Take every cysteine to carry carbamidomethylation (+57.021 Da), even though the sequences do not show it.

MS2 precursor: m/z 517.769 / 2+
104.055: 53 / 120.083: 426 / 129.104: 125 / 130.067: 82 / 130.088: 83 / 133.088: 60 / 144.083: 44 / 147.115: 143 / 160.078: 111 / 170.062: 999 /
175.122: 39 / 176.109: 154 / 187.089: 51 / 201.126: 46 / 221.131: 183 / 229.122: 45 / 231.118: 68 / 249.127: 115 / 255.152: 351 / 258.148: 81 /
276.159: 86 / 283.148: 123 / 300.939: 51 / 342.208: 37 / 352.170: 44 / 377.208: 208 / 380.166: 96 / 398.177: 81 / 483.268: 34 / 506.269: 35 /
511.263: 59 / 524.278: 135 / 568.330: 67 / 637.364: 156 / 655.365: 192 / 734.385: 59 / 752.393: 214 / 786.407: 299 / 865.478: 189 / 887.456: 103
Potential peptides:
1. FTMSFVFR (prob. 0.99)
Modified residues: none
Formula: C50H71N11O11S
Calculated monoisotopic mass: 1033.5055 Da
Backbone bonds with an ion: 5 of 7
Observed mass: 1033.523 Da
Order taken from the database: F5-F7
Assignments: 120.083 imm F | 786.407 y6 | 655.365 y5 | 221.131 a2 | 249.127 b2 | 887.456 y7 | 380.166 b3 | 276.159 y4-NH3++ | 231.118 b2-H2O | 568.330 y4 | 104.055 imm M | 352.170 a3 | 175.122 y1

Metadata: The sample: material: bacterial cells; medium: meat simulation medium; time: exponential growth phase. The digestion used trypsin. Instrument used: Q Exactive HF-X. Fragmentation used: HCD.